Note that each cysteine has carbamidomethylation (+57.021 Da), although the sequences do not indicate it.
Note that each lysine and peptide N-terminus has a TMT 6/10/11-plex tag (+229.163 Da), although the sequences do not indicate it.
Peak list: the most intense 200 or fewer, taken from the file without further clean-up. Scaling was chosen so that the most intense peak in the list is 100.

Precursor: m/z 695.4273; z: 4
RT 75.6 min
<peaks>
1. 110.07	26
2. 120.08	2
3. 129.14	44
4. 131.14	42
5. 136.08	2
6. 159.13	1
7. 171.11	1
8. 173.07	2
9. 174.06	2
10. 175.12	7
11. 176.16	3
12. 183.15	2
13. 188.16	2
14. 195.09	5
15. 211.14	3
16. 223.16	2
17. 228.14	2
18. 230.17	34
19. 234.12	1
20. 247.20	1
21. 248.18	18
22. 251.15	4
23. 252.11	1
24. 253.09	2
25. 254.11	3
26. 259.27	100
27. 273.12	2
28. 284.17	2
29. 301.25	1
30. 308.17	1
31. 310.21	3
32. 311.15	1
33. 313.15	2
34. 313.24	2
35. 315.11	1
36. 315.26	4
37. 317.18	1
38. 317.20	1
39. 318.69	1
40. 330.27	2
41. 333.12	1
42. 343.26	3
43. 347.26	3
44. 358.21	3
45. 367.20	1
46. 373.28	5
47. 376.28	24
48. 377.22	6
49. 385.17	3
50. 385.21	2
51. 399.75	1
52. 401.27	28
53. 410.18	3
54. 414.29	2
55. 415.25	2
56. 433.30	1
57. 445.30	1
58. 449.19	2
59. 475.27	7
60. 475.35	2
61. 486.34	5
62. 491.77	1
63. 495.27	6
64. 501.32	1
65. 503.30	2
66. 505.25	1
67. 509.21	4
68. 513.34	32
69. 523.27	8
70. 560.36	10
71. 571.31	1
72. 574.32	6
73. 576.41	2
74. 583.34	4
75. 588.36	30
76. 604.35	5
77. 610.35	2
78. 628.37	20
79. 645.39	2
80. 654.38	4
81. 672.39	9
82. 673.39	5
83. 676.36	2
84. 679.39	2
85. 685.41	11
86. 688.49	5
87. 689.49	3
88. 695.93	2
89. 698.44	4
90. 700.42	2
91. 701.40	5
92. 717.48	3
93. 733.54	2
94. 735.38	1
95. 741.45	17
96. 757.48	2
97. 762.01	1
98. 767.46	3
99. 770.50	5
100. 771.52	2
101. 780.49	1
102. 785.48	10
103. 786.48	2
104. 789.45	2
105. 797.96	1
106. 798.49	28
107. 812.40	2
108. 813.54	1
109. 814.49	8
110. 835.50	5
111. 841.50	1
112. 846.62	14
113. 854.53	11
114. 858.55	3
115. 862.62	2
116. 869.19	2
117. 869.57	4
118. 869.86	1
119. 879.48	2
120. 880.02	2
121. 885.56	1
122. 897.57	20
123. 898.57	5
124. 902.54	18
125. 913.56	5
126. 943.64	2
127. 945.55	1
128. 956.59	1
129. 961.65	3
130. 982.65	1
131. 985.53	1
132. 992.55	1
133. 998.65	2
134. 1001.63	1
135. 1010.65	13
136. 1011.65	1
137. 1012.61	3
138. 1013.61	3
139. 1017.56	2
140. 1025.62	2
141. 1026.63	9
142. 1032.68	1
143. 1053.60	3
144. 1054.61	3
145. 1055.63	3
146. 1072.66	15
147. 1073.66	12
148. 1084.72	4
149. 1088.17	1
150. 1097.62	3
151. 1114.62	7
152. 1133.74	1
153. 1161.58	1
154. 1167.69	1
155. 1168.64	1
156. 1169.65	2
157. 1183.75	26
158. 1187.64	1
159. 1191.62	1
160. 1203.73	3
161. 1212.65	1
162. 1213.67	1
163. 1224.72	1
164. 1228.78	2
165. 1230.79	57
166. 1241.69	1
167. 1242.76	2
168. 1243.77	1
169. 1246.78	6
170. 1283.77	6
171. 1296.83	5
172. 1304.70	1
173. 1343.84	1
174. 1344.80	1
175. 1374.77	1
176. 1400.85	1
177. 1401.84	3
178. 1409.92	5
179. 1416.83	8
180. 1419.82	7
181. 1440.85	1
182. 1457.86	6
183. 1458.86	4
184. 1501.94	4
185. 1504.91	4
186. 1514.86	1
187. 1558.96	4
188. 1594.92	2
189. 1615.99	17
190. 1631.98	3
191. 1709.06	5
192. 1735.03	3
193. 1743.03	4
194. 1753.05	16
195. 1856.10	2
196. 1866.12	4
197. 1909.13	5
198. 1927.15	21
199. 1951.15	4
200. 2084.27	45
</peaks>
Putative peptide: STGLPLVLHGGTGIP[+15.9949]TADIKK (50%) / STGLPLVLH[+15.9949]GGTGIPTADIKK (20%)
Too few site-determining ions to place the modification firmly.
Precursor neutral mass: 2777.680 Da
Peak labels (best match):
mz,ion
376.28,y1
733.54,y2
846.62,y3
961.65,y4
1032.68,y5
1133.74,y6
1246.78,y7
1631.98,y12
317.20,b1
475.27,b3
588.36,b4
685.41,b5
798.49,b6
897.57,b7
1010.65,b8
1419.82,b13
943.64,y4-H2O
1228.78,y7-H2O
780.49,b6-H2O
1344.80,b12-H2O
701.40,b13-H2O++
560.36,a4
770.50,a6
869.57,a7
982.65,a8
252.11,HGG internal
273.12,GGTG internal
308.17,LHG internal
310.21,PLV internal
385.21,TGIP[+15.9949] internal
110.07,immonium H
230.17,whole tag
129.14,reporter ion
131.14,reporter ion
898.57,b7 M+1
1011.65,b8 M+1

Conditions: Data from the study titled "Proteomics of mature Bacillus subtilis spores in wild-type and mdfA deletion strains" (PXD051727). The sample analysed here came from Bacillus subtilis PY79. Sample conditions: strain: PY79; material: mature spores; extract: high pH reversed-phase peptide fraction; fraction: 7. The proteins had been digested by trypsin. These spectra were measured on Orbitrap Fusion.